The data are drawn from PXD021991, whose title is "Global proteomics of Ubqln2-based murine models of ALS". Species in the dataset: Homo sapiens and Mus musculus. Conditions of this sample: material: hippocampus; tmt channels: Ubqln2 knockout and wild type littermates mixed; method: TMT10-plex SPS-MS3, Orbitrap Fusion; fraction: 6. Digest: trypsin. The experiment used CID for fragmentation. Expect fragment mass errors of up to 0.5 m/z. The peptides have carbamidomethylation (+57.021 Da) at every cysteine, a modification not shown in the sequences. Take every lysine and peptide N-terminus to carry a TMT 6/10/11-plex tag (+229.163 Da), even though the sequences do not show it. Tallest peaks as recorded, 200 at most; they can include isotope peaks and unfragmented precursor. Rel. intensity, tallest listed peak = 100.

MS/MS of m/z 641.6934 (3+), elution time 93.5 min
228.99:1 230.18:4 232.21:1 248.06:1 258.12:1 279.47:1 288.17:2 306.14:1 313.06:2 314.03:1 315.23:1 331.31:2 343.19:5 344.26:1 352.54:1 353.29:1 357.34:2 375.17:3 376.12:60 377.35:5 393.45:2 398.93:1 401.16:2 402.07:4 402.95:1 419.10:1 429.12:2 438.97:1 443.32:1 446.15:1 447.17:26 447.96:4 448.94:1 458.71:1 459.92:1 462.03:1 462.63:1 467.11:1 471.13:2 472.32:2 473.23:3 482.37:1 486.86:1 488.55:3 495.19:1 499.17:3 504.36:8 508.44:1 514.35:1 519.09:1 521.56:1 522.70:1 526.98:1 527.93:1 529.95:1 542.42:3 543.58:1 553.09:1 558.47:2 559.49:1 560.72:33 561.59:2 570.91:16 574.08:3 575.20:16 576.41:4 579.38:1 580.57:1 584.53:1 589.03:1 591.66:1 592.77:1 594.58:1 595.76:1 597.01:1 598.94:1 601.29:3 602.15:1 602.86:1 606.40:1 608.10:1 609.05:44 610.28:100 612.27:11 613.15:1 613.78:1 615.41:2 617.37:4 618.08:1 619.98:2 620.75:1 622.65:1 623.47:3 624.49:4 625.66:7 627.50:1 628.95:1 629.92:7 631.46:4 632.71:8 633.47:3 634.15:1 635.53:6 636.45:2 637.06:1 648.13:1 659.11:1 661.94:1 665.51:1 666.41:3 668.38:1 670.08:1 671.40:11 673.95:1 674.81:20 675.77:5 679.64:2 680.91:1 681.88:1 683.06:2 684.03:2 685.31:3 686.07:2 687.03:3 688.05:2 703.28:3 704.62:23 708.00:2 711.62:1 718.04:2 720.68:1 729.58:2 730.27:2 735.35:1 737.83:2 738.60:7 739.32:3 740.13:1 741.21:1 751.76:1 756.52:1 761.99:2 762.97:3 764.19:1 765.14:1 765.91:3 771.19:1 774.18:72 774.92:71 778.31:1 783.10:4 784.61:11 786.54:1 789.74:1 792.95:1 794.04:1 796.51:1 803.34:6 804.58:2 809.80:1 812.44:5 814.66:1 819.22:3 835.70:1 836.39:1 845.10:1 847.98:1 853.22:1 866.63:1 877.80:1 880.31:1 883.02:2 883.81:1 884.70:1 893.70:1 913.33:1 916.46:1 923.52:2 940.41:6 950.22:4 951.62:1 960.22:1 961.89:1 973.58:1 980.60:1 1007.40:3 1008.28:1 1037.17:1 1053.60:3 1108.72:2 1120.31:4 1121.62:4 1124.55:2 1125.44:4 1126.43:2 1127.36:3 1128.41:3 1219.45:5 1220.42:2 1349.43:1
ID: TAASGTTMGLVEQAK 99%
Modifications: only the fixed ones; Formula: C76[13C]8H145N19[15N]2O27S; Calculated mass: 1922.0549 Da; Intensity explained: 41%; Backbone bonds with an ion: 9 of 14; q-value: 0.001; Measured neutral mass: 1922.058 Da; Specificity: one end was not made by the enzyme; Order not shown by the fragments: T1-A3, S4-G5, M8-G9
Labelled peaks:
376.12,y1
447.17,y2
473.23,b3
560.72,b10 2+
575.20,y3
610.28,b11 2+
617.37,b5
674.81,b12 2+
774.18,b14 2+
803.34,y5
819.22,b7
1007.40,b9
1008.28,b9 iso1
1219.45,b11
1220.42,b11 iso1